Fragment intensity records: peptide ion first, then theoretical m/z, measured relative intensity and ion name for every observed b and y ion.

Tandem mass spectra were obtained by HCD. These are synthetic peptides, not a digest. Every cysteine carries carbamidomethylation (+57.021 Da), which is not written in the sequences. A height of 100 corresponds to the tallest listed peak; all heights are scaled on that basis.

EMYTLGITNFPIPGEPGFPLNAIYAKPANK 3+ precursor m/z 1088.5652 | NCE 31
147.113 6 y1
261.090 32 b2
261.156 11 y2
332.193 6 y3
396.224 16 y7(2+)
424.154 13 b3
429.246 88 y4
525.201 14 b4
557.341 18 y5
628.378 15 y6
638.285 9 b5
650.375 23 y12(2+)
695.307 15 b6
723.909 6 y13(2+)
791.441 32 y7
800.946 63 y15(2+)
808.391 9 b7
904.525 18 y8
909.439 9 b8
942.504 100 y18(2+)
975.562 8 y9
999.046 5 y19(2+)
1047.573 20 y20(2+)
1089.605 15 y10
1121.107 6 y21(2+)
1170.550 14 b10
1202.689 5 y11
1299.742 61 y12
1313.705 5 y25(2+)
1503.832 5 y14
1600.885 41 y15
1884.001 28 y18

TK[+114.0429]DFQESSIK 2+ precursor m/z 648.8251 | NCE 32
147.113 16 y1
260.197 6 y2
344.193 12 b2
347.229 10 y3
434.261 16 y4
459.220 8 b3
563.304 13 y5
598.301 12 y9(2+)
606.288 2 b4
691.362 10 y6
734.347 3 b5
838.430 30 y7
863.389 3 b6
950.421 1 b7
953.457 100 y8
1037.453 4 b8
1150.537 1 b9
1195.595 5 y9

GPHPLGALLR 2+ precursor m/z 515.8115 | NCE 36
155.081 3 b2
175.119 9 y1
292.140 22 b3
370.245 4 y7(2+)
438.774 5 y8(2+)
529.346 12 y5
642.430 11 y6
739.482 100 y7
743.420 1 b8
876.541 10 y8

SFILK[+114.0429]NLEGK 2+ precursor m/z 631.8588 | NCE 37
147.113 7 y1
204.134 46 y2
235.108 100 b2
333.177 19 y3
348.192 28 b3
446.261 23 y4
458.267 7 y7(2+)
461.276 3 b4
560.304 49 y5
802.442 61 y6
915.526 67 y7
1028.610 24 y8

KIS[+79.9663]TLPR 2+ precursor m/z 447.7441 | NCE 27
175.119 47 y1
242.186 67 b2
272.172 93 y2
312.162 19 b5(2+)
385.256 19 y3
409.185 7 b3
486.303 100 y4
623.316 16 b5
653.302 79 y5
766.386 12 y6

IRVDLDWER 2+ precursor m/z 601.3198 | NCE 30
175.119 41 y1
270.192 8 b2
304.162 1 y2
369.261 2 b3
484.288 32 b4
490.241 91 y3
544.778 5 y8(2+)
597.372 4 b5
605.268 7 y4
712.399 100 b6
718.352 30 y5
833.379 13 y6
898.478 13 b7
932.447 26 y7
1027.521 25 b8

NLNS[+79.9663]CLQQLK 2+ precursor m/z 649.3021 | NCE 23
147.113 61 y1
228.134 80 b2
260.197 49 y2
388.255 47 y3
516.314 48 y4
535.739 43 y8(2+)
592.281 51 y9(2+)
629.398 17 y5
910.349 14 b7
956.427 29 y7
1070.470 100 y8
1151.491 19 b9

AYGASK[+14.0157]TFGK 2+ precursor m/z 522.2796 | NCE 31
147.113 5 y1
204.134 6 y2
235.108 17 b2
292.129 12 b3
351.203 2 y3
376.719 4 y7(2+)
405.229 22 y8(2+)
452.250 3 y4
486.761 46 y9(2+)
594.361 3 y5
681.393 17 y6
693.357 2 b7
752.430 11 y7
809.452 100 y8
840.425 3 b8
897.446 2 b9
972.515 4 y9

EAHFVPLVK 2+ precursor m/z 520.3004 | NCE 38
147.113 98 y1
201.087 1 b2
246.181 54 y2
292.645 3 b5(2+)
338.146 88 b3
341.171 11 b6(2+)
359.265 10 y3
420.261 31 y7(2+)
455.779 4 y8(2+)
456.318 83 y4
485.214 78 b4
555.386 20 y5
584.283 100 b5
681.336 17 b6
702.455 22 y6
794.420 17 b7
839.514 3 y7

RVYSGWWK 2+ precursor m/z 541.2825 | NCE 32
147.113 40 y1
256.177 1 b2
333.192 31 y2
375.190 2 b6(2+)
419.240 2 b3
506.272 3 b4
519.271 2 y3
563.294 27 b5
576.293 2 y4
663.325 2 y5
749.373 100 b6
826.388 3 y6
925.457 2 y7
935.452 34 b7

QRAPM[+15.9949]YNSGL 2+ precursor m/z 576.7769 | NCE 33
132.102 72 y1
189.123 62 y2
276.155 32 y3
285.167 40 b2
300.650 34 b5(2+)
356.204 45 b3
382.181 11 b6(2+)
390.198 9 y4
439.203 18 b7(2+)
482.719 14 b8(2+)
553.262 4 y5
600.292 100 b5
763.356 68 b6
797.350 12 y7
877.398 63 b7
964.431 22 b8
1021.452 34 b9

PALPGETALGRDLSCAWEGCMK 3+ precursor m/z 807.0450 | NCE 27
147.113 1 y1
169.097 35 b2
278.153 1 y2
282.181 20 b3
438.184 1 y3
495.205 5 y4
624.248 2 y5
785.334 1 y13(2+)
810.327 2 y6
841.876 1 y14(2+)
877.395 2 y15(2+)
927.918 5 y16(2+)
992.440 2 y17(2+)
1020.950 9 y18(2+)
1069.477 100 y19(2+)
1126.019 8 y20(2+)
1161.537 6 y21(2+)